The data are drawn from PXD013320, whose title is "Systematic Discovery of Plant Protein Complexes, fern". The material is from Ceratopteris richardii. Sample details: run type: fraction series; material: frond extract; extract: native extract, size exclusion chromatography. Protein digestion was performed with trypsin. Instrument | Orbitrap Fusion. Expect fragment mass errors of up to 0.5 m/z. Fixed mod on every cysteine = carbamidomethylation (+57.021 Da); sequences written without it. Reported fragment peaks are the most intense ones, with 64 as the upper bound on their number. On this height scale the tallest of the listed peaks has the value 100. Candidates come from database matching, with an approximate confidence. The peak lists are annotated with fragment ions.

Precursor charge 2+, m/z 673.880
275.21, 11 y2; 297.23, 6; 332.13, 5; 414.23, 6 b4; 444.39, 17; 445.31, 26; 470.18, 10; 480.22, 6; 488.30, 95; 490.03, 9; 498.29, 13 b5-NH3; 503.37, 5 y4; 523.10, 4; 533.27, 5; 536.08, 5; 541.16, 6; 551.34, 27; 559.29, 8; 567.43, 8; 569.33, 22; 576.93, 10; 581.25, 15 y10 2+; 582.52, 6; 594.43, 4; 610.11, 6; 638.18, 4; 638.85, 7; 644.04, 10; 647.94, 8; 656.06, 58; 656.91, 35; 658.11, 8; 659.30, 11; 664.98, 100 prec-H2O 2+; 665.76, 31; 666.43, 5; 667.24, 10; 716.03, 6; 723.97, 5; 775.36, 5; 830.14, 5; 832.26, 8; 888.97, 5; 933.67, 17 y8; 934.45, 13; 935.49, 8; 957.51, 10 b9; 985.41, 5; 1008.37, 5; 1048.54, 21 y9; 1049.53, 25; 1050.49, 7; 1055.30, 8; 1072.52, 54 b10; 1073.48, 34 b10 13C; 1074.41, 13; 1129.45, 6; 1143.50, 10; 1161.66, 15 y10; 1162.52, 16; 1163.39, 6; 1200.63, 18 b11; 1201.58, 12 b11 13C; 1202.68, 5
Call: GKLDTESLLDKK (prob. 99%)
Mods: none; Calculated monoisotopic mass: 1345.7453 Da; Matched intensity: 34%; Bond coverage: 7 of 11; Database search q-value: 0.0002; Protein: NAD-dependent epimerase/dehydratase domain-containing protein (KP509_11G048000, A0A8T2TU57); Position in protein: 209-220; Precursor neutral mass: 1345.745 Da; Order taken from the database: G1-K2, T5-L8